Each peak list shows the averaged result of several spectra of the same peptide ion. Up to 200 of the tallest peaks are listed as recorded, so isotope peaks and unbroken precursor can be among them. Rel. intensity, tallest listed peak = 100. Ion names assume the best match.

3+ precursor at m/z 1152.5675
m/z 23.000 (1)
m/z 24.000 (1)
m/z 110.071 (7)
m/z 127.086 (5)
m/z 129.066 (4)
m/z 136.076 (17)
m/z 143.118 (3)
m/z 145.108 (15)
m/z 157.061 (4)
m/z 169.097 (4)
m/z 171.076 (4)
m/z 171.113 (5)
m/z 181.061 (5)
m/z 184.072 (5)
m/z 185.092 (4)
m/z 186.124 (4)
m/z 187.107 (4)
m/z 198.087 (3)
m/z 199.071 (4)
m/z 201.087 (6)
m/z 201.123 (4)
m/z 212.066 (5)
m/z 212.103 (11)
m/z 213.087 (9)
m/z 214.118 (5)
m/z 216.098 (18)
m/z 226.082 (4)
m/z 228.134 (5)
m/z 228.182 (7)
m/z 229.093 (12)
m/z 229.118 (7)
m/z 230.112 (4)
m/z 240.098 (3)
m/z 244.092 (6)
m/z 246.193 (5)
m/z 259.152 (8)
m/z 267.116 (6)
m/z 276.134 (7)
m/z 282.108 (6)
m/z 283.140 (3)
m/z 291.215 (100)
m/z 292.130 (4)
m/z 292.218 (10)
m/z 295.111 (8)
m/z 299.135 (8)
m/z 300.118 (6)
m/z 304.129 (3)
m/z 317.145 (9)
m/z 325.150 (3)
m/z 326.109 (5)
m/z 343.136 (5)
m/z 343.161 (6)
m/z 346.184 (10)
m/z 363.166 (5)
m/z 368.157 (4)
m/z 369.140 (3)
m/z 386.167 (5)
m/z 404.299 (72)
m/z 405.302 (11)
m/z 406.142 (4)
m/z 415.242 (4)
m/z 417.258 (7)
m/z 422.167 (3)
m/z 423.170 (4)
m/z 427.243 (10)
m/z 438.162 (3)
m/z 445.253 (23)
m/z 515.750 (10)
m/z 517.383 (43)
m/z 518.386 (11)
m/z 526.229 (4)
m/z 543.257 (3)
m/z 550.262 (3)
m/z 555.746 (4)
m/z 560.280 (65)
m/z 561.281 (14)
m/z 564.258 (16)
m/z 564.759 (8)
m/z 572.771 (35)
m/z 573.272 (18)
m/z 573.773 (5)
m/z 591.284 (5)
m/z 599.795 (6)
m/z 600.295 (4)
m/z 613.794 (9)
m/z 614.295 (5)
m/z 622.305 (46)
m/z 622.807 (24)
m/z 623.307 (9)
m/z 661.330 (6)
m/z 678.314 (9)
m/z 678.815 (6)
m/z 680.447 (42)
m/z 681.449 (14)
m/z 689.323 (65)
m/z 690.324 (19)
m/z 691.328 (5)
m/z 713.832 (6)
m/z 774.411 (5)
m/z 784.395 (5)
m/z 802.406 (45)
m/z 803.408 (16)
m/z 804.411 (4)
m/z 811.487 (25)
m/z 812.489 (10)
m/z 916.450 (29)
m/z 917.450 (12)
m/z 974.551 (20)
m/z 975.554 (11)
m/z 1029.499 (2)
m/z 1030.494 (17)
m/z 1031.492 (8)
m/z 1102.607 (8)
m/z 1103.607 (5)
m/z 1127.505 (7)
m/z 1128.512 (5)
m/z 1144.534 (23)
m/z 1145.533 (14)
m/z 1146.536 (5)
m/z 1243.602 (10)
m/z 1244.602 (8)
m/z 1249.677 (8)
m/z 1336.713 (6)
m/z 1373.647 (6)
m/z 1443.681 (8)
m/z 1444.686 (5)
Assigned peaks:
* 291.215 = y1 +K(+144.10)
* 404.299 = y2 +L
* 517.383 = y3 +L
* 680.447 = y4 +Y
* 811.487 = y5 +M
* 974.551 = y6 +Y
* 1102.607 = y7 +Q
* 1249.677 = y8 +F
* 1336.713 = y9 +S
* 259.152 = b1 +(+144.10)-N
* 346.184 = b2 +S
* 445.253 = b3 +V
* 560.280 = b4 +D
* 689.323 = b5 +E
* 802.406 = b6 +L
* 916.450 = b7 +N
* 1030.494 = b8 +N
* 1144.534 = b9 +N
* 1243.602 = b10 +V
* 1443.681 = b12 +EA
* 427.243 = b3-H2O
* 543.257 = b4-NH3
* 784.395 = b6-H2O
* 1127.505 = b9-NH3
* 417.258 = a3
* 661.330 = a5
* 774.411 = a6
* 143.118 = internal AV-CO
* 169.097 = internal SV-H2O
* 171.113 = internal AV
* 186.124 = internal NV-CO
* 187.107 = internal SV
* 198.087 = internal SQ-H2O
* 201.087 = internal EA
* 201.123 = internal VE-CO
* 212.103 = internal QT-H2O
* 214.118 = internal NV
* 216.098 = internal SQ
* 228.134 = internal LN
* 229.093 = internal NN
* 229.118 = internal VE
* 230.112 = internal QT
* 267.116 = internal YM-CO
* 276.134 = internal FQ
* 292.130 = internal QY
* 295.111 = internal YM
* 299.135 = internal SQT-H2O
* 317.145 = internal SQT
* 325.150 = internal NVE-H2O
* 343.136 = internal NNN
* 343.161 = internal NVE
* 363.166 = internal SFQ
* 423.170 = internal QYM
* 526.229 = internal SFQY
* 136.076 = imm(Y)
* 145.108 = tag ion
* 292.218 = y1 M+1
* 405.302 = y2 M+1
* 518.386 = y3 M+1
* 561.281 = b4 M+1
* 681.449 = y4 M+1
* 690.324 = b5 M+1
* 691.328 = b5 M+2
* 803.408 = b6 M+1
* 804.411 = b6 M+2
* 812.489 = y5 M+1
* 917.450 = b7 M+1
* 975.554 = y6 M+1
* 1031.492 = b8 M+1
* 1103.607 = y7 M+1
* 1128.512 = b9-NH3 M+1
* 1145.533 = b9 M+1
* 1146.536 = b9 M+2
* 1244.602 = b10 M+1
* 1444.686 = b12 M+1
Sequence: (+144.10)-NSVDELNNNVEAVSQTSSSSFQYMYLLK(+144.10) (confidence 0.99)
PTMs: an iTRAQ 4-plex tag on the N-terminus and an iTRAQ 4-plex tag on K28; Chemical formula: C144[13C]6H235N37[15N]2O52S; Calculated monoisotopic mass: 3454.6806 Da; Backbone bonds with an ion: 20 of 27; Residues whose order the peaks leave open: E11-A12, V13-S19

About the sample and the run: Organism(s): Plasmodium falciparum. Method used for fragmentation: HCD.